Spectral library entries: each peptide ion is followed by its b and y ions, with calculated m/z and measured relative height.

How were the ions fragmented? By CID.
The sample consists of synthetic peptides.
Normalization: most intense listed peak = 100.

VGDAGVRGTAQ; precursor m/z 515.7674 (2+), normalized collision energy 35
147.076	4	y1
157.097	16	b2
218.114	17	y2
266.646	1	y5^2
272.124	51	b3
316.180	2	y6^2
319.161	2	y3
328.180	1	b7^2
343.161	22	b4
344.690	5	y7^2
356.690	4	b8^2
376.183	12	y4
380.209	4	y8^2
400.183	11	b5
407.214	7	b9^2
437.723	30	y9^2
442.733	26	b10^2
466.233	28	y10^2
499.251	24	b6
532.284	48	y5
631.352	20	y6
655.352	27	b7
688.374	86	y7
712.374	6	b8
759.411	47	y8
813.421	31	b9
874.438	74	y9
884.458	100	b10
931.459	72	y10

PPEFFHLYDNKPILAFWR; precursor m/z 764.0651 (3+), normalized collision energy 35
324.155	2	b3
378.179	2	b6^2
434.721	2	b7^2
451.766	3	y7^2
471.224	2	b4
508.267	3	y3
516.253	4	b8^2
572.835	13	y9^2
573.766	8	b9^2
579.304	7	y4
618.292	4	b5
630.788	6	b10^2
692.388	12	y5
694.835	43	b11^2
711.880	3	y11^2
743.362	3	b12^2
755.351	12	b6
799.904	2	b13^2
805.472	5	y6
836.952	5	y13^2
856.446	5	b14^2
868.435	10	b7
891.964	2	b15^2
902.525	100	y7
910.486	3	y14^2
965.499	2	b16^2
984.020	6	y15^2
1030.620	2	y8
1031.499	8	b8
1048.541	6	y16^2
1058.538	3	b17^2
1097.068	15	y17^2
1144.663	3	y9
1146.526	16	b9
1259.690	2	y10
1260.568	6	b10
1388.663	3	b11

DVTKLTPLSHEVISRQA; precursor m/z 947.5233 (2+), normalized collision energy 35
316.150	1	b3
444.245	6	b4
461.247	8	y4
557.329	12	b5
574.331	8	y5
618.838	1	y11^2
658.377	13	b6
669.362	2	y12^2
673.399	6	y6
717.404	2	b13^2
789.952	8	y14^2
802.442	6	y7
838.970	9	b15^2
840.476	17	y15^2
868.514	3	b8
890.010	19	y16^2
902.999	24	b16^2
939.501	16	y8
1026.533	10	y9
1092.605	2	b10
1139.617	3	y10
1221.647	5	b11
1236.670	100	y11
1320.716	8	b12
1337.717	50	y12
1433.800	9	b13
1450.801	17	y13
1578.896	1	y14

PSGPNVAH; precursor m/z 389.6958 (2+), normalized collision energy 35
156.077	56	y1
185.092	32	b2
227.114	21	y2
242.114	7	b3
269.143	3	y5^2
297.653	6	y6^2
326.182	4	y3
341.169	3	y7^2
440.225	4	y4
453.209	3	b5
537.278	20	y5
552.278	12	b6
594.299	100	y6
623.315	44	b7
681.331	60	y7